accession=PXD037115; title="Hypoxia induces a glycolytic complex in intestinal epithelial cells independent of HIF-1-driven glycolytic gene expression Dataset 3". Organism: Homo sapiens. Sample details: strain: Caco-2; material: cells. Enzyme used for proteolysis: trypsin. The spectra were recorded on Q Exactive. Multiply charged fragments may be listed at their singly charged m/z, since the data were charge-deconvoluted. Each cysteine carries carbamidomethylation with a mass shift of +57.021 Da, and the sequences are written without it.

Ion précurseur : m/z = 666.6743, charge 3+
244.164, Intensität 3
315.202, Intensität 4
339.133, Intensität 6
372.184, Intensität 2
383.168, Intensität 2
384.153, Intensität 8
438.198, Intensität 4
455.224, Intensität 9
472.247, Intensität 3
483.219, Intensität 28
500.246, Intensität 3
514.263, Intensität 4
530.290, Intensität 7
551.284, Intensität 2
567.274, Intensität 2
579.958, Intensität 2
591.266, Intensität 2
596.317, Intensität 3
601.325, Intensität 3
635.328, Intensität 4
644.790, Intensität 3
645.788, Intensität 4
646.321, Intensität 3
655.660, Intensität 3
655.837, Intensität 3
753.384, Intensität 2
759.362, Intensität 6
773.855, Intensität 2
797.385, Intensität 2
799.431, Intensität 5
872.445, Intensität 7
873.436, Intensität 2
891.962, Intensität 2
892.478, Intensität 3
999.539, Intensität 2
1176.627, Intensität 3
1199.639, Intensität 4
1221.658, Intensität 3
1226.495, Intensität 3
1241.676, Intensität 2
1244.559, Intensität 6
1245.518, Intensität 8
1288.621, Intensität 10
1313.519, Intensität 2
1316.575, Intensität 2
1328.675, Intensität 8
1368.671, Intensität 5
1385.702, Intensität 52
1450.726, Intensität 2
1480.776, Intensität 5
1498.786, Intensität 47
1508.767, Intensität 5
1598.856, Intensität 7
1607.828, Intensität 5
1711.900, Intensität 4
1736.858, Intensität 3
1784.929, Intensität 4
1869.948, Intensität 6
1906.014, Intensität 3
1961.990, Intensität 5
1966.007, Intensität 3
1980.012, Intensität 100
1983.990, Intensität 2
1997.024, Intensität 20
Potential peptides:
1. QSANVLGEAQKLNDSQAPK (99%)
Modified residues: none; Calculated mass: 1997.0178 Da; Precursor mass error: -8.4 ppm; From protein: Immunoglobulin G-binding protein A (spa, P38507); Species: Staphylococcus aureus; Termini: one end was not made by the enzyme; Stretches of unproven order: A9-K11, N13-D14, S15-Q16, P18-K19
What each peak is:
244.164, Intensität 3 [y2]
315.202, Intensität 4 [y3]
339.133, Intensität 6 [unassigned]
372.184, Intensität 2 [internal SANV]
383.168, Intensität 2 [b4-H2O]
384.153, Intensität 8 [b4-NH3]
438.198, Intensität 4 [unassigned]
455.224, Intensität 9 [unassigned]
472.247, Intensität 3 [unassigned]
483.219, Intensität 28 [b5-NH3]
500.246, Intensität 3 [b5]
514.263, Intensität 4 [unassigned]
530.290, Intensität 7 [y5]
551.284, Intensität 2 [unassigned]
567.274, Intensität 2 [unassigned]
579.958, Intensität 2 [unassigned]
591.266, Intensität 2 [unassigned]
596.317, Intensität 3 [unassigned]
601.325, Intensität 3 [unassigned]
635.328, Intensität 4 [unassigned]
644.790, Intensität 3 [unassigned]
645.788, Intensität 4 [unassigned]
646.321, Intensität 3 [unassigned]
655.660, Intensität 3 [unassigned]
655.837, Intensität 3 [y12-H2O(2+)]
753.384, Intensität 2 [unassigned]
759.362, Intensität 6 [y7]
773.855, Intensität 2 [unassigned]
797.385, Intensität 2 [unassigned]
799.431, Intensität 5 [y15(2+)]
872.445, Intensität 7 [y8]
873.436, Intensität 2 [unassigned]
891.962, Intensität 2 [y17(2+)]
892.478, Intensität 3 [unassigned]
999.539, Intensität 2 [unassigned]
1176.627, Intensität 3 [unassigned]
1199.639, Intensität 4 [y11]
1221.658, Intensität 3 [b12-H2O]
1226.495, Intensität 3 [unassigned]
1241.676, Intensität 2 [unassigned]
1244.559, Intensität 6 [unassigned]
1245.518, Intensität 8 [unassigned]
1288.621, Intensität 10 [unassigned]
1313.519, Intensität 2 [unassigned]
1316.575, Intensität 2 [unassigned]
1328.675, Intensität 8 [y12]
1368.671, Intensität 5 [y13-NH3]
1385.702, Intensität 52 [y13]
1450.726, Intensität 2 [b14-H2O]
1480.776, Intensität 5 [y14-H2O]
1498.786, Intensität 47 [y14]
1508.767, Intensität 5 [unassigned]
1598.856, Intensität 7 [unassigned]
1607.828, Intensität 5 [unassigned]
1711.900, Intensität 4 [y16]
1736.858, Intensität 3 [b17-H2O]
1784.929, Intensität 4 [unassigned]
1869.948, Intensität 6 [y18]
1906.014, Intensität 3 [unassigned]
1961.990, Intensität 5 [unassigned]
1966.007, Intensität 3 [unassigned]
1980.012, Intensität 100 [unassigned]
1983.990, Intensität 2 [unassigned]
1997.024, Intensität 20 [unassigned]